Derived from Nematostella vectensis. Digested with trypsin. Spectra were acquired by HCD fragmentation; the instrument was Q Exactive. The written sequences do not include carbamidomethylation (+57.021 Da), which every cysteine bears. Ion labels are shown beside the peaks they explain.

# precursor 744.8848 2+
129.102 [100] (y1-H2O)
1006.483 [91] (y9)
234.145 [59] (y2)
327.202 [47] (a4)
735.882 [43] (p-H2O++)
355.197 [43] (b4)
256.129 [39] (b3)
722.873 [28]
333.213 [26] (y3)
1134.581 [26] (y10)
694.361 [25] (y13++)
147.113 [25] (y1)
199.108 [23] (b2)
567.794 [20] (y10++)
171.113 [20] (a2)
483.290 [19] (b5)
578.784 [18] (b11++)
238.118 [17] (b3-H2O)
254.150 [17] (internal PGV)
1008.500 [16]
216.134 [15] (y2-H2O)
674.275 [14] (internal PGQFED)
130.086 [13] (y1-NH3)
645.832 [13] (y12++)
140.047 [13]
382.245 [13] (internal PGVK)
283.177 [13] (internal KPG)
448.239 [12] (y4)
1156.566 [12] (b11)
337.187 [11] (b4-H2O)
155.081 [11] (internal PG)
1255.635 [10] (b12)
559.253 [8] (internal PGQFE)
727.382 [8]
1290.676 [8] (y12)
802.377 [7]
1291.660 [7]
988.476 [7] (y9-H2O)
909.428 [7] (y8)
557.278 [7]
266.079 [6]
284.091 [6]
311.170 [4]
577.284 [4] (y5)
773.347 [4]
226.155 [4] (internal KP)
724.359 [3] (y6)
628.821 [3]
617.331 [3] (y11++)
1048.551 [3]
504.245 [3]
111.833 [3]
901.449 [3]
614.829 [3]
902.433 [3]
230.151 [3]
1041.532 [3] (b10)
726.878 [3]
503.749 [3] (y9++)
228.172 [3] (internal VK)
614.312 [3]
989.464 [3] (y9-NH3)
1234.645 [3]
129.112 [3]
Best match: TPGVKPGQFEDVSK, probability 99%
Molecular formula: C66H105N17O22 | Precursor error: -4.7 ppm | Cleavages seen: 12 of 13 | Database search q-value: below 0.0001 | Measured neutral mass: 1487.755 Da | Stretches of unproven order: G7-Q8